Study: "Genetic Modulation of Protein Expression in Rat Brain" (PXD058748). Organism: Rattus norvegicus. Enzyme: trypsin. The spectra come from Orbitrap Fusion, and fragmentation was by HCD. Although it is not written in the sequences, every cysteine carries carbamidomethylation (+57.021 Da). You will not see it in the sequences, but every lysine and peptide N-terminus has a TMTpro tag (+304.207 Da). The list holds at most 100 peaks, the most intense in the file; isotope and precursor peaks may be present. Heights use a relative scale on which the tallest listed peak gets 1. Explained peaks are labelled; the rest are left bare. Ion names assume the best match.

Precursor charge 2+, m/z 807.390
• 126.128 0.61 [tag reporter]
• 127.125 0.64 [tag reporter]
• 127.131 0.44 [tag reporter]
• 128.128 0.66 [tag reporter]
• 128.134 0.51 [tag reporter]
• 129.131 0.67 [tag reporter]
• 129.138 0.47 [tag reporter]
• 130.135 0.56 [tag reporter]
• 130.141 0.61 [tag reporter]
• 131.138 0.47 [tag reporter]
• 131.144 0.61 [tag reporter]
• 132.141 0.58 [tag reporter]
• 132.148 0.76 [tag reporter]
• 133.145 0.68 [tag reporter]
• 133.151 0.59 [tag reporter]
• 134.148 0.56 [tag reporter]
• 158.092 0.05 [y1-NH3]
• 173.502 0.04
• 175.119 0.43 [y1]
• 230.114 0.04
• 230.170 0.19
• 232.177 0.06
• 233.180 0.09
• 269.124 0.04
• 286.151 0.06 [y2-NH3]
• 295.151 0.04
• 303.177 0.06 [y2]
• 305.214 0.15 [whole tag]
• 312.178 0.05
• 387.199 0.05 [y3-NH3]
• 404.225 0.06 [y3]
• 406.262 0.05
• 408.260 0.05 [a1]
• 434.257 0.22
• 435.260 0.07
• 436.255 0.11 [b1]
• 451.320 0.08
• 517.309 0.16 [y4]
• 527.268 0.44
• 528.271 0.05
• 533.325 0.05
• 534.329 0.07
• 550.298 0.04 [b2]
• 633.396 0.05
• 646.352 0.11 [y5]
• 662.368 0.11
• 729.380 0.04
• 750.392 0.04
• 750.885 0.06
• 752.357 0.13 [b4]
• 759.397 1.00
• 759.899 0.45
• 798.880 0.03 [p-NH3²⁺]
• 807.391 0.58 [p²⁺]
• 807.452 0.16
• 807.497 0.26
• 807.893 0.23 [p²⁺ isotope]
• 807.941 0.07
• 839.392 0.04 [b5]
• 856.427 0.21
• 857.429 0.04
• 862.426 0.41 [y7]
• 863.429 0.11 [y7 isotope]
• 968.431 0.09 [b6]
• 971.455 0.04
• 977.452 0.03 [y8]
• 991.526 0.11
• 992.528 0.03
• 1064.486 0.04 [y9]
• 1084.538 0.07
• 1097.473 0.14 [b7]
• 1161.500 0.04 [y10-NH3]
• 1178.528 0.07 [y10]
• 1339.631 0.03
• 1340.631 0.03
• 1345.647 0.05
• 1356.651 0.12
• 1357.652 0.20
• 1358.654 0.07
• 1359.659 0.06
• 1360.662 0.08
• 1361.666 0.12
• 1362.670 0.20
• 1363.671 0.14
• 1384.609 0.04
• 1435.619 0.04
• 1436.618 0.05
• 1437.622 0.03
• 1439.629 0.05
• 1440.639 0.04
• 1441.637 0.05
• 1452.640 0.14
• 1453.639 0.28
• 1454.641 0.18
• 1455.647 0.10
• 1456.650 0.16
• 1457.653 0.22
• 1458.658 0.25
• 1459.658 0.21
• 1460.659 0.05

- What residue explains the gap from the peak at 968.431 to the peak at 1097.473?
  Spacing 129.042 -> glutamate (E), residue mass 129.043.

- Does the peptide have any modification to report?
  Nope.

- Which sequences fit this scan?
  MNSDSEELTQR, 99%

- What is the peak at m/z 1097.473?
  m/z 1097.473 represents b7, namely the first 7 residues (MNSDSEE), charge 1+.

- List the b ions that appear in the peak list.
  b1, b2, b4, b5, b6 and b7.